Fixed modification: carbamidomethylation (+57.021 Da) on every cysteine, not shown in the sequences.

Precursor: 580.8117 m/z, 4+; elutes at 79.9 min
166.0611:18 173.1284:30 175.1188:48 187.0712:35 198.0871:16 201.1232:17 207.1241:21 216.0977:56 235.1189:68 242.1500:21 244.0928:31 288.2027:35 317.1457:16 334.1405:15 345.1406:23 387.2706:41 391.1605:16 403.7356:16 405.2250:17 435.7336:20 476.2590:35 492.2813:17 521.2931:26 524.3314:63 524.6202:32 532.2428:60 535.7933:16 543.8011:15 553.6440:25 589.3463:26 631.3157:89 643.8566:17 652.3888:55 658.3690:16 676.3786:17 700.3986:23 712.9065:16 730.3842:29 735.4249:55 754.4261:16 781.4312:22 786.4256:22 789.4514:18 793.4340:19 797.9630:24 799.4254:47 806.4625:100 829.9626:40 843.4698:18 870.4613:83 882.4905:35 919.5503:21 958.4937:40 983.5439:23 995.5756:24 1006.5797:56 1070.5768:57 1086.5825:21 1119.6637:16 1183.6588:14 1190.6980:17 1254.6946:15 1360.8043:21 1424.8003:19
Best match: TGGEFGLPHGLAISIAM[Oxidation]QHVIR
Confidence: 0.99
Modifications: oxidation on M17
Precursor mass error: +0.8 ppm
Matched intensity: 73%
Protein: Aldehyde-alcohol dehydrogenase (adhE, A0AAX1K2M4)
Species: Streptococcus mutans
Precursor neutral mass: 2319.218 Da
Order not shown by the fragments: T1-G3, F5-L7, G10-L11
Ion assignments: y1 +R = 175.1188 | y2 +I = 288.2027 | y3 +V = 387.2706 | y4 +H = 524.3314 | y5 +Q = 652.3888 | y6 +M[Oxidation] = 799.4254 | y7 +A = 870.4613 | y7²⁺ = 435.7336 | y8 +I = 983.5439 | y8²⁺ = 492.2813 | y9 +S = 1070.5768 | y9²⁺ = 535.7933 | y10 +I = 1183.6588 | y11 +A = 1254.6946 | y13 +GL = 1424.8003 | y13²⁺ = 712.9065 | y14²⁺ +H = 781.4312 | y14³⁺ = 521.2931 | y15²⁺ +P = 829.9626 | y15³⁺ = 553.6440 | b3 +TGG = 216.0977 | b4 +E = 345.1406 | y6-CH4SO = 735.4249 | y7-CH4SO = 806.4625 | y7-CH4SO²⁺ = 403.7356 | y8-CH4SO = 919.5503 | y9-CH4SO = 1006.5797 | y10-CH4SO = 1119.6637 | y11-CH4SO = 1190.6980 | y13-CH4SO = 1360.8043 | y15-CH4SO²⁺ = 797.9630 | b3-H2O = 198.0871 | a4 = 317.1457 | internal-IS-CO = 173.1284 | internal-GE = 187.0712 | internal-IS = 201.1232 | internal-PH-CO = 207.1241 | internal-PH = 235.1189 | internal-GLA = 242.1500 | internal-GGE = 244.0928 | internal-GEF = 334.1405 | internal-GGEF = 391.1605 | internal-GLPH = 405.2250 | internal-PHGLA = 476.2590 | internal-PHGLAI = 589.3463
Another precursor seems to contribute: ETILSIKDLVVNENR, 3+, precursor 581.66. Ions: y5 = 631.3157 | y6 = 730.3842 | y7 = 843.4698 | y8 = 958.4937 | y9 = 1086.5825

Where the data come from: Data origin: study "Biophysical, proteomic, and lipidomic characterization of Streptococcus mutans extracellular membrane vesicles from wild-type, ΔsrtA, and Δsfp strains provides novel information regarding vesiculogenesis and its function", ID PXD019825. This one is from Streptococcus mutans serotype C. Experimental condition: material: cytoplasmic membrane; medium: Terleckyj defined medium; genotype: wild type. Digestion of the proteins employed trypsin. Data acquired on Q Exactive HF.